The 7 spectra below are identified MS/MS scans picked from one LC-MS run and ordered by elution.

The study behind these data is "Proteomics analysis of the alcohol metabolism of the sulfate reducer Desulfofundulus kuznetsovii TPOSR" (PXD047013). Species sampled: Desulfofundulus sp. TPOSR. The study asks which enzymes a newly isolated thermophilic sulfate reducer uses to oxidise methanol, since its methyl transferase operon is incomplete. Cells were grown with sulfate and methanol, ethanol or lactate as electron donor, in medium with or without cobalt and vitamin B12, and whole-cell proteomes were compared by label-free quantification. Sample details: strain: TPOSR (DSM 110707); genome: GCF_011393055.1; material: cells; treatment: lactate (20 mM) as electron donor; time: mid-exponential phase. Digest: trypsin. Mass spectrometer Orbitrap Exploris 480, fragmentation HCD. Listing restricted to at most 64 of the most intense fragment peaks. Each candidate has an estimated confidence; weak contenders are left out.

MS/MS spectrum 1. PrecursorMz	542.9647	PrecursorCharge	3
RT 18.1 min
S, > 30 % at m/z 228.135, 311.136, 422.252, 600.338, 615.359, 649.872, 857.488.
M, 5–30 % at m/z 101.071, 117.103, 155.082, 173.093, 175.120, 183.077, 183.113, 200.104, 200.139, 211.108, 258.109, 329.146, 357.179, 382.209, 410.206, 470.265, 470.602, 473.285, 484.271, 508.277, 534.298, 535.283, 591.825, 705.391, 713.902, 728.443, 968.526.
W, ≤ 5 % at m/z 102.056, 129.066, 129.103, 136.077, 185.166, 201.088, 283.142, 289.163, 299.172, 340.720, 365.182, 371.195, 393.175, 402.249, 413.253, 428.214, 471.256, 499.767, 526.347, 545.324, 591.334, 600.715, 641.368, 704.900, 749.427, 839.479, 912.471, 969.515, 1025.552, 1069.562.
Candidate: EAQVIAGDYHLVRR
Probability: 0.99
Matched intensity: 63%
Order taken from the database: I5-A6, G7-D8, H10-R13
Ion assignments:
175.120 → y1
340.720 → y5^2
422.252 → y6^2
508.277 → y8^2
600.338 → y10^2
649.872 → y11^2
713.902 → y12^2
749.427 → y13^2
201.088 → b2
329.146 → b3
428.214 → b4
526.347 → y4-17
471.256 → y7-17^2
499.767 → y8-17^2
1069.562 → y9-17
535.283 → y9-17^2
591.334 → y10-18^2
591.825 → y10-17^2
704.900 → y12-18^2
705.391 → y12-17^2
183.077 → b2-18
311.136 → b3-18
410.206 → b4-18
102.056 → a1
173.093 → a2
129.066 → int AG
200.104 → int AQ
200.139 → int QV-28
228.135 → int QV
299.172 → int AQV
357.179 → int IAGD
101.071 → imm. Q
136.077 → imm. Y

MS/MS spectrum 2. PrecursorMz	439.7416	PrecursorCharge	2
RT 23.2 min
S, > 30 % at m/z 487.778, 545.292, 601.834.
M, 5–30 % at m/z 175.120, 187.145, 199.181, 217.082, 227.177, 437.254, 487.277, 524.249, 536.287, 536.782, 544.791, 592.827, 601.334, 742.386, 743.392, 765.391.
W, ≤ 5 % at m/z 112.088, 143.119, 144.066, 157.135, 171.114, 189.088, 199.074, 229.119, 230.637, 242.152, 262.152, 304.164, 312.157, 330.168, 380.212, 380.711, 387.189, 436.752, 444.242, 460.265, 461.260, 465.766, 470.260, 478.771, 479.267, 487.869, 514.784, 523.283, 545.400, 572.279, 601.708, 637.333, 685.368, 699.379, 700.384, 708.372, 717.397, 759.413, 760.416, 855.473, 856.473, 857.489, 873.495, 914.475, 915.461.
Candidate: LGAIFDSR
Probability: 0.90
Matched intensity: 9%
Order taken from the database: F5-D6
Ion assignments:
175.120 → y1
262.152 → y2
524.249 → y4
637.333 → y5
708.372 → y6
765.391 → y7
171.114 → b2
242.152 → b3
143.119 → a2
112.088 → imm. R-17

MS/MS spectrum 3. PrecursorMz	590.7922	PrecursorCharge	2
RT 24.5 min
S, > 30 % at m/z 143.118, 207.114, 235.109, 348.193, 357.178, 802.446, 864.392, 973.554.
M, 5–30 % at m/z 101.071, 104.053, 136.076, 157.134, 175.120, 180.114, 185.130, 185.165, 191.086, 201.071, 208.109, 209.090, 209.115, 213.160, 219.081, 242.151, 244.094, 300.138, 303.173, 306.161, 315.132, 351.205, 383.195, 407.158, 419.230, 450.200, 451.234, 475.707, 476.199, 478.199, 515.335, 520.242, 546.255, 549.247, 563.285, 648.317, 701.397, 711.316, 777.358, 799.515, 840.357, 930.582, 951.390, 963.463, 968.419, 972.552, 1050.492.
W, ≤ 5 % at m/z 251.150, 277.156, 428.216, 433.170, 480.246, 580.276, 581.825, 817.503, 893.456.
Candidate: VLQEMEFER
Probability: 0.90
Matched intensity: 15%
Order taken from the database: V1-L2, F7-E8
Ion assignments:
175.120 → y1
451.234 → y3
580.276 → y4
711.316 → y5
840.357 → y6
968.419 → y7
213.160 → b2
951.390 → y7-17
475.707 → y7-18^2
476.199 → y7-17^2
185.165 → a2
101.071 → imm. Q
104.053 → imm. M
Likely also present: MSVSEVAGDMR (2+, m/z 591.27): b2 219.081, y2 306.161, y5 549.247, y6 648.317, y7 777.358, y8 864.392, y9 963.463, y10 1050.492

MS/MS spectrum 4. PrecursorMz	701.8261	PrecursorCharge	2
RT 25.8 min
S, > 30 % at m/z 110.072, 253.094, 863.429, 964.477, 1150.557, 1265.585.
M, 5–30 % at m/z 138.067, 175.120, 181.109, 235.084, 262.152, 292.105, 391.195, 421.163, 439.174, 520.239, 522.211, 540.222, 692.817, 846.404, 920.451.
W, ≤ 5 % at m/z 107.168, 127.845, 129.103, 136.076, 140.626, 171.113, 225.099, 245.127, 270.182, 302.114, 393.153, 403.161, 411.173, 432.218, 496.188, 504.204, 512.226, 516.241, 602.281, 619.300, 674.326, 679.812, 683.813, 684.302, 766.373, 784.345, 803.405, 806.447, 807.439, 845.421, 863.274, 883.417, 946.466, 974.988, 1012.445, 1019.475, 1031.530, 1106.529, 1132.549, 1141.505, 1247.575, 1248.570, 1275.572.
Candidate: HDWTPFVEESR
Probability: 0.99
Matched intensity: 87%
Order taken from the database: none
Ion assignments:
175.120 → y1
262.152 → y2
391.195 → y3
520.239 → y4
766.373 → y6
863.429 → y7
432.218 → y7^2
964.477 → y8
1150.557 → y9
1265.585 → y10
253.094 → b2
439.174 → b3
540.222 → b4
784.345 → b6
883.417 → b7
1141.505 → b9
245.127 → y2-17
602.281 → y5-17
845.421 → y7-18
846.404 → y7-17
946.466 → y8-18
1132.549 → y9-18
1247.575 → y10-18
235.084 → b2-18
421.163 → b3-18
522.211 → b4-18
225.099 → a2
512.226 → a4
692.817 → precursor-18^2
302.114 → int DW
403.161 → int DWT
110.072 → imm. H
1248.570 → y10-18 13C

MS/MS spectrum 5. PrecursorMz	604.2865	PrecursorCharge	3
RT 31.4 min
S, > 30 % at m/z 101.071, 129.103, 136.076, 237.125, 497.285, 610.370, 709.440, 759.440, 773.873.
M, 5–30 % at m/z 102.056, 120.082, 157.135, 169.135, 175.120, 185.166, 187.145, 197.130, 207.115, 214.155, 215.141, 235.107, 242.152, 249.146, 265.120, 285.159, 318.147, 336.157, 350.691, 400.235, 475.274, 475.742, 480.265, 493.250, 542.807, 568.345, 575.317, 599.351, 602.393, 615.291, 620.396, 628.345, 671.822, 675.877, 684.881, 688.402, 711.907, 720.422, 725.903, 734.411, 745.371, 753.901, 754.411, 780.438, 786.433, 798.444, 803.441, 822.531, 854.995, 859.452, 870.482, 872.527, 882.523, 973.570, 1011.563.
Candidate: TYGFLEDYYQEARR
Probability: 0.90
Matched intensity: 27%
Order taken from the database: T1-Y2, G3-F4, L5-D7, Y8-R13
Ion assignments:
175.120 → y1
493.250 → y7^2
671.822 → y10^2
773.873 → y12^2
265.120 → b2
237.125 → a2
101.071 → imm. Q
102.056 → imm. E
120.082 → imm. F
136.076 → imm. Y
Likely also present: YATIAIDIATR (2+, m/z 604.34): b3 336.157, y5 575.317, y6 688.402, y7 759.440, y8 872.527, y9 973.570

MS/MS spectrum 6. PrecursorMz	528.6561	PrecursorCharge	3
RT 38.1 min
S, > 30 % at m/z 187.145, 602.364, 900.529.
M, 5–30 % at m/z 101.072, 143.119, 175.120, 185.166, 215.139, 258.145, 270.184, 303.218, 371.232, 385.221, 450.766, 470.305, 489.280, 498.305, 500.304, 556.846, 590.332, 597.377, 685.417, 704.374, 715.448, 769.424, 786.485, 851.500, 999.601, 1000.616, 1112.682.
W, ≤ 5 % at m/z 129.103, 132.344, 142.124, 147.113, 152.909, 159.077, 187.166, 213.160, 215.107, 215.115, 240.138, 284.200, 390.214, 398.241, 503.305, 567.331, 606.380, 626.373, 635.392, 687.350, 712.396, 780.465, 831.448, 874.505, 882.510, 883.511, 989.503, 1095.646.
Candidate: TLTGVLVNAIIGEKR
Probability: 0.99
Matched intensity: 72%
Order taken from the database: T1-L2, T3-G4, G12-E13
Ion assignments:
175.120 → y1
303.218 → y2
489.280 → y4
602.364 → y5
715.448 → y6
786.485 → y7
900.529 → y8
450.766 → y8^2
999.601 → y9
500.304 → y9^2
1112.682 → y10
556.846 → y10^2
606.380 → y11^2
685.417 → y13^2
215.139 → b2
882.510 → y8-18
883.511 → y8-17
1095.646 → y10-17
597.377 → y11-18^2
626.373 → y12-17^2
780.465 → b8-18
851.500 → b9-18
187.145 → a2
159.077 → int TG
185.166 → int VL-28
213.160 → int VL
258.145 → int EK
270.184 → int GVL
284.200 → int IIG
371.232 → int LTGV
398.241 → int LVNA
Likely also present: RDILVDGLNSLGWK (3+, m/z 529.30): y1 147.113, b3 385.221, y3 390.214, b4 498.305, y5 590.332, y6 704.374, b6 712.396, b7 769.424, y9 989.503

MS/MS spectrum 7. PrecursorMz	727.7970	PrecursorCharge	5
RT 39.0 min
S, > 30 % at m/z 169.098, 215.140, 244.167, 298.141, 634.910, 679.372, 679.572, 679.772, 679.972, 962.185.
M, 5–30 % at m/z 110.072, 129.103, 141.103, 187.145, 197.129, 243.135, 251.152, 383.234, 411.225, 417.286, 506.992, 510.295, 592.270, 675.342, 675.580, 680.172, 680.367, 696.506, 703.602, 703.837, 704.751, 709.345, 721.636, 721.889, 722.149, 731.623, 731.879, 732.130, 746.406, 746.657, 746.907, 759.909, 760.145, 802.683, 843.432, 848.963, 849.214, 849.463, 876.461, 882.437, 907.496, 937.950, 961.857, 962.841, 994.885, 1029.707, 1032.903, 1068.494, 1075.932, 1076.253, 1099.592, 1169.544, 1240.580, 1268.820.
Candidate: EIPAEIVYEDEHVMAFKDIHPAAPVHLLLIPK
Probability: 0.90
Matched intensity: 57%
Order taken from the database: E1-I2, P3-A4, E5-I6, E9-D18, I19-H20, P21-V25, P31-K32
Ion assignments:
244.167 → y2
696.506 → y6
417.286 → y7^2
1268.820 → y12
634.910 → y12^2
506.992 → y14^3
907.496 → y24^3
961.857 → y25^3
994.885 → y26^3
679.372 → y30^5
243.135 → b2
411.225 → b4
129.103 → y1-18
215.140 → a2
383.234 → a4
298.141 → int PAE
510.295 → int PAEIV
110.072 → imm. H
679.572 → y30^5 13C
679.772 → y30^5 13C2
679.972 → y30^5 13C3
962.185 → y25^3 13C
Likely also present: TLATGETWFWSR (2+, m/z 727.86): y6 882.437, y8 1068.494, y9 1169.544, y10 1240.580